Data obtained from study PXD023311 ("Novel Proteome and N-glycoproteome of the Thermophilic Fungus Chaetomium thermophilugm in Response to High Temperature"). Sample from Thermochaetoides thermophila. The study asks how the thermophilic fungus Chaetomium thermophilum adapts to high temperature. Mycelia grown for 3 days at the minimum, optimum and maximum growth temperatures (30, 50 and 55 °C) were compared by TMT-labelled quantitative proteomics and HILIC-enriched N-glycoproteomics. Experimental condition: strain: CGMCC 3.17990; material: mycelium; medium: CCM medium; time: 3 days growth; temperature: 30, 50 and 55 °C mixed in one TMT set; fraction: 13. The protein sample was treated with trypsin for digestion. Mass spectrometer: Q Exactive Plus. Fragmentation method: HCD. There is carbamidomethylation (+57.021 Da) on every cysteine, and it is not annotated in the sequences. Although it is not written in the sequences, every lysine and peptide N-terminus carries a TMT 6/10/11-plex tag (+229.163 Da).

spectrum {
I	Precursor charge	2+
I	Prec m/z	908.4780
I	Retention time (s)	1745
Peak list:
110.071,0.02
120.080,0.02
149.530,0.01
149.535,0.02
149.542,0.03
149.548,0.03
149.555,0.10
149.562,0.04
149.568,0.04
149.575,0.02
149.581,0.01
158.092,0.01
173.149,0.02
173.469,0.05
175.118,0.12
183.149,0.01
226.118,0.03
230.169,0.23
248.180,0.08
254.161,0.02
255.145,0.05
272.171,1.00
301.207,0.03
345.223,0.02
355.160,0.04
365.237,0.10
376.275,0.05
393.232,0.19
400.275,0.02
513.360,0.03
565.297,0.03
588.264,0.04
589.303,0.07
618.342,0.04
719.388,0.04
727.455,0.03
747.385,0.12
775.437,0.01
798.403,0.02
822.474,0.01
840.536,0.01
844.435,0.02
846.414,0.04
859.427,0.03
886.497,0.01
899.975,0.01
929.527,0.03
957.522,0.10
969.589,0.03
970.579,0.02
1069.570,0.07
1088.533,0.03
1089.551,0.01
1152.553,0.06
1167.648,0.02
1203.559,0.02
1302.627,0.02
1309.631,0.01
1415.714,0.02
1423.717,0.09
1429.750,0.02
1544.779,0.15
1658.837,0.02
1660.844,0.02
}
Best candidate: YPQEPLPIFDDPR
Reliability: very high
Alternative assignments: none
PTMs: only the fixed ones
Elemental formula: C82[13C]4H127N18[15N]O24
Calculated monoisotopic mass: 1814.9406 Da
Organism: Chaetomium thermophilum
Precursor neutral mass: 1814.941 Da
Residues the ladder does not order: P2-Q3, P7-I8, F9-D10
Matched peaks: y2 272.171, whole tag 230.169, b1 393.232, b11 1544.779, y1 175.118, b4 747.385, a1 365.237, b6 957.522, y12 1423.717, y9 1069.570, y2-NH3 255.145, internal PIFDD 588.264, a4 719.388, internal PQE 355.160, b3 618.342, internal PQ 226.118, a6 929.527, internal PQEPL 565.297, y7 859.427, imm. F 120.080, b8 1167.648, y2-H2O 254.161, b5 844.435, b10 1429.750, y1-NH3 158.092, y11-NH3 1309.631